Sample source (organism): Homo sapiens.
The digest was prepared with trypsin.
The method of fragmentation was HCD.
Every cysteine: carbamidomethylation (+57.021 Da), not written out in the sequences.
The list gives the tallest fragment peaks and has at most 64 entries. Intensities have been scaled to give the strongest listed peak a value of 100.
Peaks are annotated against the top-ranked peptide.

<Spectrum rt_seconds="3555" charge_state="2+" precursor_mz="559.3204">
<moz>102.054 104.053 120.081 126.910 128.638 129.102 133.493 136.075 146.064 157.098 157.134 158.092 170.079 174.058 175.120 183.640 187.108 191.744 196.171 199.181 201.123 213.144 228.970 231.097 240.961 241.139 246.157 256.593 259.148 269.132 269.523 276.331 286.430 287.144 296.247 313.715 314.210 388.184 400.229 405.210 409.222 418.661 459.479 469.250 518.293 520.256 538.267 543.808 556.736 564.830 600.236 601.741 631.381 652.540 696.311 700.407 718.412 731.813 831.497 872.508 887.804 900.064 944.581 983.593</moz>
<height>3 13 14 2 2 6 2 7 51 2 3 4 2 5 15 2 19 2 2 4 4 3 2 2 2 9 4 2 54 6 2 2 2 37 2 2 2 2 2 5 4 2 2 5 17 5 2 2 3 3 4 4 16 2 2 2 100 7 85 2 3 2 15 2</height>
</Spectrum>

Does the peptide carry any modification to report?
Affirmative: acetylation on the N-terminus.

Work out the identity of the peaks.
102.05 → imm E
104.05 → imm M
146.06 → a1
158.09 → y1-NH3
174.06 → b1
175.12 → y1
201.12 → internal IS
231.10 → internal TE
259.15 → a2
269.13 → b2-H2O
287.14 → b2
314.21 → internal LIS
388.18 → y3-NH3
400.23 → b3
405.21 → y3
469.25 → b4-H2O
518.29 → y4
631.38 → y5
700.41 → y6-H2O
718.41 → y6
831.50 → y7
944.58 → y8

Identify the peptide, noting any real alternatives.
[Acetyl]-MLISILTER
Certainty: probable

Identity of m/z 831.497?
The signal at m/z 831.497 corresponds to y7, namely the last 7 residues (ISILTER), charge 1+.

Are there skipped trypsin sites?
No missed sites.